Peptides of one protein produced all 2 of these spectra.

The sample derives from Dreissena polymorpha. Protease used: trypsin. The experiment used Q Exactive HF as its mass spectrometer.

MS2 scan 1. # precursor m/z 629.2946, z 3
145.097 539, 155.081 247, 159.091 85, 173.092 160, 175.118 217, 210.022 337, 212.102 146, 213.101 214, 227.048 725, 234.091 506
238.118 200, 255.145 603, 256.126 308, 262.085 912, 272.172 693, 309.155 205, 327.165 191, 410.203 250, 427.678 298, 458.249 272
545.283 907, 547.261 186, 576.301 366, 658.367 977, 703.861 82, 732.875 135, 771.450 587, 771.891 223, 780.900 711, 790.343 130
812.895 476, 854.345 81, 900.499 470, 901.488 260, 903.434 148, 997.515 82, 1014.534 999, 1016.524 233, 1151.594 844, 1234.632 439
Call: TC(cam)PGTAM(ox)HNEIISWPR, firm
Peak annotations:
145.097 539 internal TA-CO, 155.081 247 internal PG, 159.091 85 immonium W, 173.092 160 internal TA, 175.118 217 y1, 210.022 337 none, 212.102 146 none, 213.101 214 none, 227.048 725 none, 234.091 506 a2
238.118 200 internal PGT-H2O, 255.145 603 y2-NH3, 256.126 308 internal PGT, 262.085 912 b2, 272.172 693 y2, 309.155 205 none, 327.165 191 internal PGTA, 410.203 250 none, 427.678 298 none, 458.249 272 y3
545.283 907 y4, 547.261 186 none, 576.301 366 y9++, 658.367 977 y5, 703.861 82 none, 732.875 135 none, 771.450 587 y6, 771.891 223 none, 780.900 711 y14-CH4SO++, 790.343 130 none
812.895 476 y14++, 854.345 81 none, 900.499 470 y7, 901.488 260 none, 903.434 148 none, 997.515 82 y8-NH3, 1014.534 999 y8, 1016.524 233 none, 1151.594 844 y9, 1234.632 439 y10-CH4SO

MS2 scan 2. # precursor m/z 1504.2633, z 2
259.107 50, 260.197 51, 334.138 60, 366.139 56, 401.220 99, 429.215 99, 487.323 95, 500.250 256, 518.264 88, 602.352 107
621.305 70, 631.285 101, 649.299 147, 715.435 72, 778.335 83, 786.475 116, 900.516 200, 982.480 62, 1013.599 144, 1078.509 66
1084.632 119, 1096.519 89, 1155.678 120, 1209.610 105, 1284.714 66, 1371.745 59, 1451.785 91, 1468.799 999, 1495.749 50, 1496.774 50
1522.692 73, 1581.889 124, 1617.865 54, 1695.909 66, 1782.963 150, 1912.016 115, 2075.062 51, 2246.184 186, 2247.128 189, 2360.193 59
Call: EFGIAMIGNYESNLPSEAALNALDNILK, firm
Peak annotations:
259.107 50 b2-H2O, 260.197 51 y2, 334.138 60 b3, 366.139 56 none, 401.220 99 none, 429.215 99 b4-H2O, 487.323 95 y4, 500.250 256 b5-H2O, 518.264 88 b5, 602.352 107 y5
621.305 70 a6, 631.285 101 b6-H2O, 649.299 147 b6, 715.435 72 y6, 778.335 83 none, 786.475 116 y7, 900.516 200 y8, 982.480 62 none, 1013.599 144 y9, 1078.509 66 b10-H2O
1084.632 119 y10, 1096.519 89 b10, 1155.678 120 y11, 1209.610 105 none, 1284.714 66 y12, 1371.745 59 y13, 1451.785 91 y14-NH3, 1468.799 999 y14, 1495.749 50 parent-NH3++, 1496.774 50 none
1522.692 73 b14-NH3, 1581.889 124 y15, 1617.865 54 none, 1695.909 66 y16, 1782.963 150 y17, 1912.016 115 y18, 2075.062 51 y19, 2246.184 186 none, 2247.128 189 none, 2360.193 59 none

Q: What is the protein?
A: Peptidoglycan-recognition protein (DPMN_056893, A0A9D4CSJ6).

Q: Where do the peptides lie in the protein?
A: EFGIAMIGNYESNLPSEAALNALDNILK (119-146), TCPGTAMHNEIISWPR (170-185).

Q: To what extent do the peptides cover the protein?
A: Coverage = 44/190 residues = 23%.